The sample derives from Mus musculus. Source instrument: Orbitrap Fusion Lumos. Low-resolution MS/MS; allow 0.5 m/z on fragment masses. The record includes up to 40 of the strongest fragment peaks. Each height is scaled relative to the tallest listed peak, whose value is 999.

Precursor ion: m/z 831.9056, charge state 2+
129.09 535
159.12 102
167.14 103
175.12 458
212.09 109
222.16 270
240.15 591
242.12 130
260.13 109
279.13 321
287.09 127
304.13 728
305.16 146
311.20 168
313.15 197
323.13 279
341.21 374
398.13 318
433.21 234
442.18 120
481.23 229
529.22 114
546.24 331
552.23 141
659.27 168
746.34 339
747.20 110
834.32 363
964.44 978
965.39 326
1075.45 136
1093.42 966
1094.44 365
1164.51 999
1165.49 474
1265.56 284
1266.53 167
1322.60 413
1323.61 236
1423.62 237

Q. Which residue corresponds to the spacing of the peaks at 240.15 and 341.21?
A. The spacing of 101.06 matches threonine (T), whose residue mass is 101.05.

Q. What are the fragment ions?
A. y1 175.12 | a2 212.09 | b2-H2O 222.16 | b2 240.15 | y2-NH3 287.09 | y2 304.13 | a3 313.15 | b3-H2O 323.13 | b3 341.21 | b4 398.13 | y3 433.21 | b5-H2O 481.23 | y4-NH3 529.22 | y4 546.24 | b6-H2O 552.23 | y5 659.27 | y6 746.34 | y6 isotope 747.20 | y8 964.44 | y8 isotope 965.39 | y9-H2O 1075.45 | y9 1093.42 | y9 isotope 1094.44 | y10 1164.51 | y10 isotope 1165.49 | y11 1265.56 | y11 isotope 1266.53 | y12 1322.60 | y12 isotope 1323.61 | y13 1423.62

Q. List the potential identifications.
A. [-17.0265]-QKTGTAEMSSILEER
Confidence: 99%

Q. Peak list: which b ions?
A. b2, b3 and b4.

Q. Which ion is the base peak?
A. It is y10 at m/z 1164.51: the last 10 residues (AEMSSILEER), charge 1+.

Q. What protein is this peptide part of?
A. ATP synthase F(1) complex subunit alpha, mitochondrial (Atp5f1a, Q03265), residues 44 to 58.